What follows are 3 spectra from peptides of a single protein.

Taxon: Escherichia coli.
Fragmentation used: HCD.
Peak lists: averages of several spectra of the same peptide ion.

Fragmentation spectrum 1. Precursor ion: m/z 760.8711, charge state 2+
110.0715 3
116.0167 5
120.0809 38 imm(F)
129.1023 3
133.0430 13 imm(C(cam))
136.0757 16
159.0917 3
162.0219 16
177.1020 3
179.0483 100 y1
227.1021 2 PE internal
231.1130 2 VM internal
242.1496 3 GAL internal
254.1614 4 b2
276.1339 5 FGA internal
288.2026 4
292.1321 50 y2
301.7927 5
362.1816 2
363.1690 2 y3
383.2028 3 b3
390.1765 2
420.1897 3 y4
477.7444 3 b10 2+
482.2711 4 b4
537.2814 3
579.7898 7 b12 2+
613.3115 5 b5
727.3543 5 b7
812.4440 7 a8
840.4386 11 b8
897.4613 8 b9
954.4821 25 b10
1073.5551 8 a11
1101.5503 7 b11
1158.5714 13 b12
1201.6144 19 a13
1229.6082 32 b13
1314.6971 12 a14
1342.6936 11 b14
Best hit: RPEVMGGLGGFGALC[Carbamidomethyl]
Probability: 0.99
Other candidates: n/a

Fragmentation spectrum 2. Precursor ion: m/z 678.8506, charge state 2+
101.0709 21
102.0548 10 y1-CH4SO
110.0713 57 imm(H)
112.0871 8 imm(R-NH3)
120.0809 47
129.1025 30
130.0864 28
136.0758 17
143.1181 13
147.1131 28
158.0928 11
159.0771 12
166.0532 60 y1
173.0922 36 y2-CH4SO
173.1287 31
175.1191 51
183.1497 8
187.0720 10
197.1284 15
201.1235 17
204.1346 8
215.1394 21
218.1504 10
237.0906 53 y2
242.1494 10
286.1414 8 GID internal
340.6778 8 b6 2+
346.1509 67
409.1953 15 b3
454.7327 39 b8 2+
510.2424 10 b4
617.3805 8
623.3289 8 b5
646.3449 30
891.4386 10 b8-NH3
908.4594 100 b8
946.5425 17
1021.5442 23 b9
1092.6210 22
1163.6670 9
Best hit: RHDTIGIDLVAM[Oxidation]
Probability: 0.99
Other candidates: n/a

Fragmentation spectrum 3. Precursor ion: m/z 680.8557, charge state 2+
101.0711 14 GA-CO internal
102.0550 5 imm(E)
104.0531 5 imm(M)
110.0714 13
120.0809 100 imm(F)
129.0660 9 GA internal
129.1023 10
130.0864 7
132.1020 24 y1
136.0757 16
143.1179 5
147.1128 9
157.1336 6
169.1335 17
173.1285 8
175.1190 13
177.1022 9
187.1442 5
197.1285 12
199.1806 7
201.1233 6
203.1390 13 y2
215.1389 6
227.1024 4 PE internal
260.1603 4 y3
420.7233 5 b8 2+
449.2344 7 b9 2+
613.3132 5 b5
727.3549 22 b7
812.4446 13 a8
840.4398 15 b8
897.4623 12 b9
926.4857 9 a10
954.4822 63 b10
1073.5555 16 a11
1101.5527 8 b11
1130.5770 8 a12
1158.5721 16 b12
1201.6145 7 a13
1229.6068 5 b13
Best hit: RPEVMGGLGGFGAL
Probability: 0.99
Other candidates: n/a

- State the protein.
  Phosphoribosylformylglycinamidine cyclo-ligase (purM, P08178).

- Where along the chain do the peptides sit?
  RPEVMGGLGGFGAL (35-48), RPEVMGGLGGFGALC (35-49), RHDTIGIDLVAM (79-90).

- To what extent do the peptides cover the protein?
  27 of 345 residues (8%).